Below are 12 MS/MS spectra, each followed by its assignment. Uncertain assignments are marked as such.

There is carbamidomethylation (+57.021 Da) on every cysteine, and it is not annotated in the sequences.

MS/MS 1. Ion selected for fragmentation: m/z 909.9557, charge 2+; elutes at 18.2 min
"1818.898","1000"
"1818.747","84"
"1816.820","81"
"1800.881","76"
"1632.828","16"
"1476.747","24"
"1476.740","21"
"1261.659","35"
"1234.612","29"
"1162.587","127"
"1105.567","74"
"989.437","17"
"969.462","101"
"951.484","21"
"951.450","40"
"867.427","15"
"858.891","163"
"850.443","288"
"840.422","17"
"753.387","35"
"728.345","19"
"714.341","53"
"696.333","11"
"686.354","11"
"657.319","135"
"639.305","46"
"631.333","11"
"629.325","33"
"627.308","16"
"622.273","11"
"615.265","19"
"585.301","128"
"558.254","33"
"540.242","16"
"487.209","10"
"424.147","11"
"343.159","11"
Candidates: {"GEGVSQVGPGTPPAPESPR": 0.99}
Bonds covered: 9 of 18; Source protein: 182 kDa tankyrase-1-binding protein (Tnks1bp1, P58871); Residues: 523-541; Taxon: Mus musculus; Neutral mass: 1817.897 Da; Residues whose order the peaks leave open: G1-E2, G3-V4, S5-Q6, P9-G10, P13-A14, P15-R19
Peak assignments: [(585.301, "y5"), (753.387, "y7"), (850.443, "y8"), (951.484, "y9"), (1105.567, "y11"), (1162.587, "y12"), (1261.659, "y13"), (631.333, "y13++"), (1476.747, "y15"), (1632.828, "y17"), (343.159, "b4"), (558.254, "b6"), (657.319, "b7"), (714.341, "b8"), (969.462, "b11"), (1234.612, "b14"), (686.354, "y14-H2O++"), (540.242, "b6-H2O"), (639.305, "b7-H2O"), (696.333, "b8-H2O"), (951.450, "b11-H2O"), (629.325, "a7"), (1818.898, "parent")]

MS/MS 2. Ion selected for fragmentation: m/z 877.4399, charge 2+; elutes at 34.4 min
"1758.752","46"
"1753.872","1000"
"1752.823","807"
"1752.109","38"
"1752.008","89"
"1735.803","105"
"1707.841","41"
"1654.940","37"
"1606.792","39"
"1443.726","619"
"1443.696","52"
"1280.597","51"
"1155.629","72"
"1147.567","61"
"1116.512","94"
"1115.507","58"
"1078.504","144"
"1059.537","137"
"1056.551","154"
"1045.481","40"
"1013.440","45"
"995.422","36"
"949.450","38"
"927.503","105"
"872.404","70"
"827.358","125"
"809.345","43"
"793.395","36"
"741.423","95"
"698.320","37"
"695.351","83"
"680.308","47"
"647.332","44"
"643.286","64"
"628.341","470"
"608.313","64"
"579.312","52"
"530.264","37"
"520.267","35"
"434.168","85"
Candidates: {"FYPSISPSDIAQLCR": 0.90}
Bonds covered: 5 of 14; Neutral mass: 1752.865 Da; Residues whose order the peaks leave open: P3-I5, P7-I10, A11-R15
Peak assignments: [(647.332, "y5"), (1059.537, "y9"), (530.264, "y9++"), (1443.726, "y13"), (1606.792, "y14"), (608.313, "b5"), (695.351, "b6"), (1753.872, "parent")]

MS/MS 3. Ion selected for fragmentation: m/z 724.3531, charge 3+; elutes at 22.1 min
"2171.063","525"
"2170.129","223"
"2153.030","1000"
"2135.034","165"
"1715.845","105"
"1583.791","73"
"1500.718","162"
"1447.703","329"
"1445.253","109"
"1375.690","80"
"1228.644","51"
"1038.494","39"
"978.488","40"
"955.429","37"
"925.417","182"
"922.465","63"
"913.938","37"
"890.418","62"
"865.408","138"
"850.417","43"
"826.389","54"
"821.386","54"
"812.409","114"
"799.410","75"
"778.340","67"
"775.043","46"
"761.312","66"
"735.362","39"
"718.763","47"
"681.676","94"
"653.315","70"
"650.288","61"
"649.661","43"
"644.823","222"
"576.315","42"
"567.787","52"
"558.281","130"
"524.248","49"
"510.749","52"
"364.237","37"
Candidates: {"EPTQSKPDLHLFQCDEVK": 0.90}
Bonds covered: 7 of 17; Source protein: Epidermal growth factor receptor kinase substrate 8 (Eps8, Q08509); Residues: 155-172; Taxon: Mus musculus; Neutral mass: 2170.037 Da; Residues whose order the peaks leave open: E1-Q4, S5-K6, P7-D8, L9-H10, C14-K18
Peak assignments: [(650.288, "y5"), (778.340, "y6"), (925.417, "y7"), (1038.494, "y8"), (644.823, "y10++"), (1500.718, "y12"), (1715.845, "y14"), (761.312, "y6-NH3"), (510.749, "y8-H2O++"), (913.938, "y15-NH3++"), (865.408, "b8-H2O"), (978.488, "b9-H2O"), (558.281, "b10-H2O++"), (1228.644, "b11-H2O"), (364.237, "LHL internal"), (576.315, "PDLHL internal")]

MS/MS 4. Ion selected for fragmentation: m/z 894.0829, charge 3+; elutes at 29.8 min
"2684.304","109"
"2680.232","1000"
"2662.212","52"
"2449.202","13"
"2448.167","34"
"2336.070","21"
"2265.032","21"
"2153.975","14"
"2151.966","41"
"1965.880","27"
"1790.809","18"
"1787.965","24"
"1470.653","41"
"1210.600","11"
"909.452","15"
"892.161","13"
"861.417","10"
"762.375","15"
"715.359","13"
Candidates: {"CALALWHTWAPEHSEQEWTEAK": 0.90}
Bonds covered: 6 of 21; Source protein: Prolyl 3-hydroxylase 3 (P3h3, Q8CG70); Residues: 663-684; Taxon: Mus musculus; Neutral mass: 2679.227 Da; Residues whose order the peaks leave open: C1-A2, H7-A10, P11-K22
Peak assignments: [(1470.653, "y12"), (1965.880, "y16"), (2151.966, "y17"), (2265.032, "y18"), (2336.070, "y19"), (2449.202, "y20"), (715.359, "b6"), (1210.600, "b10"), (2680.232, "parent")]

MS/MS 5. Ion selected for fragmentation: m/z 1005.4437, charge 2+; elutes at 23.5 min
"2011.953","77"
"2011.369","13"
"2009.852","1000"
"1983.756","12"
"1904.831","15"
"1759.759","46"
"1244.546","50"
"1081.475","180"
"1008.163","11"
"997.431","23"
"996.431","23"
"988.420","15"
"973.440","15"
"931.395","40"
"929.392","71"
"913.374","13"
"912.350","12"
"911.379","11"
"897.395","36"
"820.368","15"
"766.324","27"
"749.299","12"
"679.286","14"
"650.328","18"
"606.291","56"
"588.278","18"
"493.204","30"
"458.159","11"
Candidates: {"SYGGQLCYPSSCGSSFPR": 0.90}
Bonds covered: 7 of 17; Source protein: Keratin-associated protein (Krtap13-22, Q9D6S9); Residues: 14-31; Taxon: Mus musculus; Neutral mass: 2008.873 Da; Residues whose order the peaks leave open: S1-Y2, G3-Q5, P9-S10, S11-C12, G13-R18
Peak assignments: [(650.328, "y6"), (897.395, "y8"), (1081.475, "y10"), (1244.546, "y11"), (1759.759, "y16"), (493.204, "b5"), (606.291, "b6"), (766.324, "b7"), (929.392, "b8"), (1904.831, "y17-H2O"), (588.278, "b6-H2O"), (749.299, "b7-NH3"), (911.379, "b8-H2O"), (912.350, "b8-NH3"), (996.431, "parent-H2O++"), (2009.852, "parent")]

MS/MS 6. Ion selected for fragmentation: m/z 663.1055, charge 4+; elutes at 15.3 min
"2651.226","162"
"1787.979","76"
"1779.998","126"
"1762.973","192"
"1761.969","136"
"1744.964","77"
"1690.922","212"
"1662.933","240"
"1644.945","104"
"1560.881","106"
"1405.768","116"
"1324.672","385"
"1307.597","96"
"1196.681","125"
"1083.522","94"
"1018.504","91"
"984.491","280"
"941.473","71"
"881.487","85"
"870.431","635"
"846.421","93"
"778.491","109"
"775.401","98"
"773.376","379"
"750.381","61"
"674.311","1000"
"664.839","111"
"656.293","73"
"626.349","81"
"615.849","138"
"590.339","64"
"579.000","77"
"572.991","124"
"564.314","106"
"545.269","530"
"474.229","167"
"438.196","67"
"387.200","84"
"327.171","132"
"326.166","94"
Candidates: {"EPTQKPSPHPVKPLTAAPVEASPDR": 0.90}
Bonds covered: 7 of 24; Source protein: Rab11 family-interacting protein 5 (Rab11fip5, Q8R361); Residues: 509-533; Taxon: Mus musculus; Neutral mass: 2648.393 Da; Residues whose order the peaks leave open: E1-A16, P23-R25
Peak assignments: [(387.200, "y3"), (474.229, "y4"), (545.269, "y5"), (674.311, "y6"), (773.376, "y7"), (870.431, "y8"), (941.473, "y9"), (1779.998, "b17"), (626.349, "b18+++"), (656.293, "y6-H2O"), (438.196, "b4-H2O"), (750.381, "b7-H2O"), (984.491, "b9-H2O"), (1405.768, "b13-H2O"), (1690.922, "b16-H2O"), (1761.969, "b17-H2O"), (1762.973, "b17-NH3"), (881.487, "b17-H2O++")]

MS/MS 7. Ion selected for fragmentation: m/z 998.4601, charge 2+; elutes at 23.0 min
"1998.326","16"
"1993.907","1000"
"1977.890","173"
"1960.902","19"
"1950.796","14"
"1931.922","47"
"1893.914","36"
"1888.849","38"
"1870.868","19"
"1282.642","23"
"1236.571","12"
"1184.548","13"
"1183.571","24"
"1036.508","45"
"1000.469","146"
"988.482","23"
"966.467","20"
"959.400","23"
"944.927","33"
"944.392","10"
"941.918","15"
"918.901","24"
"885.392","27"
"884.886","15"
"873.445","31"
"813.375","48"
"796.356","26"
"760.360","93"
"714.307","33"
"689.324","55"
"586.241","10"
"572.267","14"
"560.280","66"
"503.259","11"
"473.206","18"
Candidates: {"INGDGQEVM[Oxidation]YLAEGDNVR": 0.99}
Bonds covered: 9 of 17; Source protein: V-set and immunoglobulin domain-containing protein 8 (Vsig8, Q6P3A4); Residues: 24-41; Taxon: Mus musculus; Neutral mass: 1994.906 Da; Residues whose order the peaks leave open: N2-E7, D15-R18
Peak assignments: [(503.259, "y4"), (560.280, "y5"), (689.324, "y6"), (760.360, "y7"), (873.445, "y8"), (1036.508, "y9"), (941.918, "y17++"), (714.307, "b7"), (813.375, "b8"), (1236.571, "b11"), (796.356, "b8-NH3"), (966.467, "parent-CH4SO++")]

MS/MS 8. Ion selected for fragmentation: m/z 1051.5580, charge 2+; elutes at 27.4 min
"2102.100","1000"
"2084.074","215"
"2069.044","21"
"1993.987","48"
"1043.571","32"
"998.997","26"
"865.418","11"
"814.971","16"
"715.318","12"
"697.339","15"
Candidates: {"QETDQLVSNLKEENTLLK": 0.60}
Neutral mass: 2101.101 Da
Peak assignments: [(814.971, "y14++"), (715.318, "b6"), (865.418, "b15++"), (2102.100, "parent")]

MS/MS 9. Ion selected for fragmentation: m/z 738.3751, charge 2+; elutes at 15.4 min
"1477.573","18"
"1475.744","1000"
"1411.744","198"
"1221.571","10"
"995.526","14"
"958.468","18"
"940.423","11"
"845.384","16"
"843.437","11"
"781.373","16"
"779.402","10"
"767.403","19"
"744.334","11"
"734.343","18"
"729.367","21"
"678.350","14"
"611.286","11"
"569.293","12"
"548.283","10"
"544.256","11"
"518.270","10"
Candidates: {"VRPSEEM[Oxidation]IELEK": 0.90}
Bonds covered: 4 of 11; Source protein: PALM2-AKAP2 fusion protein (Pakap, O54931); Residues: 405-416; Taxon: Mus musculus; Neutral mass: 1474.736 Da; Residues whose order the peaks leave open: V1-E5, E6-M7, L10-K12
Peak assignments: [(569.293, "b5"), (845.384, "b7"), (958.468, "b8"), (544.256, "b9++"), (729.367, "parent-H2O++"), (1475.744, "parent")]

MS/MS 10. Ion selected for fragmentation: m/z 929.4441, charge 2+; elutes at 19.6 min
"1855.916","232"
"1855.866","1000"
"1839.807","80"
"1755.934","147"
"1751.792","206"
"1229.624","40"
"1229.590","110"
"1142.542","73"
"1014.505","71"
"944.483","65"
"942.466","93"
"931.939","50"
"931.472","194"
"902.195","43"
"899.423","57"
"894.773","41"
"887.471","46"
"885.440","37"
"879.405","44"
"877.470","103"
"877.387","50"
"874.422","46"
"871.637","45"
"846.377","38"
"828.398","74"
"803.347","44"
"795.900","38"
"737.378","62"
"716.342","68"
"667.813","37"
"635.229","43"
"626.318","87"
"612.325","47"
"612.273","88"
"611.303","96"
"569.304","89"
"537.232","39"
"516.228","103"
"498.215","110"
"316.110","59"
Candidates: {"ADEVTLSEAGSTAGPAEPR": 0.90}
Bonds covered: 8 of 18; Source protein: Paralemmin-1 (Palm, Q9Z0P4); Residues: 238-256; Taxon: Mus musculus; Neutral mass: 1856.874 Da; Residues whose order the peaks leave open: A1-E3, V4-T5, E8-A9, S11-A13, P15-R19
Peak assignments: [(569.304, "y5"), (626.318, "y6"), (885.440, "y9"), (942.466, "y10"), (1142.542, "y12"), (1229.590, "y13"), (316.110, "b3"), (516.228, "b5"), (716.342, "b7"), (498.215, "b5-H2O"), (611.303, "b6-H2O")]

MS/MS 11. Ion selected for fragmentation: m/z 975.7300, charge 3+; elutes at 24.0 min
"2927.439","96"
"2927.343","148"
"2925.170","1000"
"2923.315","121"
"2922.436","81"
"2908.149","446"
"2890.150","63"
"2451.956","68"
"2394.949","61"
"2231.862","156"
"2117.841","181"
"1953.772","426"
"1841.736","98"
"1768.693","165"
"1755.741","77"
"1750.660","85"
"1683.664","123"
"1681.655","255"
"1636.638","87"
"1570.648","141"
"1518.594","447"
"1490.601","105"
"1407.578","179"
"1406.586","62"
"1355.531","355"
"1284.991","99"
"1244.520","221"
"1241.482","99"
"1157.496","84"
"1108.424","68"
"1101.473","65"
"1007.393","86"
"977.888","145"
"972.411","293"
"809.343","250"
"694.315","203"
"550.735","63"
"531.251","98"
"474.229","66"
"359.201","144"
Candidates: {"SGWSSHSDYYANYYSGQYDYGDPSR": 0.99}
Bonds covered: 14 of 24; Source protein: Protein transport protein Sec16A (Sec16a, E9QAT4); Residues: 1263-1287; Taxon: Mus musculus; Neutral mass: 2924.168 Da; Residues whose order the peaks leave open: S1-Y9, P23-R25
Peak assignments: [(359.201, "y3"), (474.229, "y4"), (531.251, "y5"), (694.315, "y6"), (809.343, "y7"), (972.411, "y8"), (550.735, "y9++"), (1157.496, "y10"), (1244.520, "y11"), (1407.578, "y12"), (1570.648, "y13"), (1755.741, "y15"), (1007.393, "b9"), (1241.482, "b11"), (1355.531, "b12"), (1518.594, "b13"), (1681.655, "b14"), (1768.693, "b15"), (1953.772, "b17"), (2231.862, "b19"), (2394.949, "b20"), (2451.956, "b21"), (1750.660, "b15-H2O"), (1490.601, "a13"), (2925.170, "parent")]

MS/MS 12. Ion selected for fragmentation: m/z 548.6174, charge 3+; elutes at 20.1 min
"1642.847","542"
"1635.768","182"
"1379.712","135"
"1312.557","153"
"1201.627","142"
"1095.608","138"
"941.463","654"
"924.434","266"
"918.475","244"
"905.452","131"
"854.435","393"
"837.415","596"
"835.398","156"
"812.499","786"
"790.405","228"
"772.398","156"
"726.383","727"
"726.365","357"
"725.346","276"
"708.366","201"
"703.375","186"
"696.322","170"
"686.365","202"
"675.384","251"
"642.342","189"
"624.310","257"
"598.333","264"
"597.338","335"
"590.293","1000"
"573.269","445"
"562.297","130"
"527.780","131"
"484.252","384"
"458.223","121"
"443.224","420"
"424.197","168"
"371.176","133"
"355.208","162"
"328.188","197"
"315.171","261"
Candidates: {"DKAQFLSQELEHAK": 0.99}
Bonds covered: 9 of 13; Source protein: Filamin A-interacting protein 1-like (Filip1l, Q6P6L0); Residues: 666-679; Taxon: Mus musculus; Neutral mass: 1642.830 Da; Residues whose order the peaks leave open: D1-A3, H12-K14
Peak assignments: [(355.208, "y3"), (484.252, "y4"), (597.338, "y5"), (726.383, "y6"), (854.435, "y7"), (941.463, "y8"), (527.780, "y9++"), (1201.627, "y10"), (315.171, "b3"), (443.224, "b4"), (590.293, "b5"), (703.375, "b6"), (790.405, "b7"), (918.475, "b8"), (708.366, "y6-H2O"), (837.415, "y7-NH3"), (924.434, "y8-NH3"), (573.269, "b5-NH3"), (772.398, "b7-H2O"), (562.297, "a5"), (675.384, "a6"), (458.223, "LSQE internal")]

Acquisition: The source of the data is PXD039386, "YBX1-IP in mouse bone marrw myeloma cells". Species sampled: Mus musculus. Conditions of this sample: material: bone marrow myeloma cells; treatment: immunoprecipitation with anti-YBX1 antibody; extract: YBX1 immunoprecipitate, in-gel trypsin digest. Digest: trypsin. Instrument used: Q Exactive HF. Fragmentation used: CID.